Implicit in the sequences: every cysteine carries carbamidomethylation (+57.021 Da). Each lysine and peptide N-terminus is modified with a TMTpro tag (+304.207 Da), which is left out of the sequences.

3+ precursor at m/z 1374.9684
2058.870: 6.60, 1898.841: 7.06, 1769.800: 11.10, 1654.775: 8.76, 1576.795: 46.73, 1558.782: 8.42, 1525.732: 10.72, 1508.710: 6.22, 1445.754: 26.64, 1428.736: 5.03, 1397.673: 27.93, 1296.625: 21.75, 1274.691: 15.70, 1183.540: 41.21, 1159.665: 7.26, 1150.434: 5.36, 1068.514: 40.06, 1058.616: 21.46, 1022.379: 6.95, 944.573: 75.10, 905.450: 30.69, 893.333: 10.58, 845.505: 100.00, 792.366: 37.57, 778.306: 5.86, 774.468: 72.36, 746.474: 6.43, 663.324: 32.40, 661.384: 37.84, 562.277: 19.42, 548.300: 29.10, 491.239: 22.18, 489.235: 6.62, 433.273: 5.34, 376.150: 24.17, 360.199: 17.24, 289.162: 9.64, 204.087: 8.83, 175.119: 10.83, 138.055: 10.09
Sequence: GADLLAVNTDGNMPYDLCEDEQTLDYLETAMANR
Certainty: confident, 99%
Next best: none
PTMs: only the fixed ones | Error: +0.1 ppm | Explained intensity: 95% | Cleavages seen: 28 of 33 | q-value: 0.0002 | Precursor neutral mass: 4121.883 Da | Stretches of unproven order: G1-A2, G11-N12, P14-L17
Annotated peaks:
175.119  y1
289.162  y2
360.199  y3
491.239  y4
562.277  y5
663.324  y6
792.366  y7
905.450  y8
1068.514  y9
1183.540  y10
1296.625  y11
1397.673  y12
1525.732  y13
1654.775  y14
1769.800  y15
1898.841  y16
2058.870  y17
433.273  b2
548.300  b3
661.384  b4
774.468  b5
845.505  b6
944.573  b7
1058.616  b8
1159.665  b9
1274.691  b10
1445.754  b12
1576.795  b13
1508.710  y13-NH3
1428.736  b12-NH3
1558.782  b13-H2O
746.474  a5
376.150  internal PYD
489.235  internal PYDL
778.306  internal PYDLCE

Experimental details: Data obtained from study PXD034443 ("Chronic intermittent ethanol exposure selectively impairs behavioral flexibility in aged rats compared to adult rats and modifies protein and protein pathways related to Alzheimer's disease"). Source organism: Rattus norvegicus. The sample: material: hippocampus; time: young adult (8 weeks old at start); tmt mix: ethanol gavage and water gavage rats; fraction: 14. The sample was digested using trypsin. Acquisition instrument: Q Exactive HF.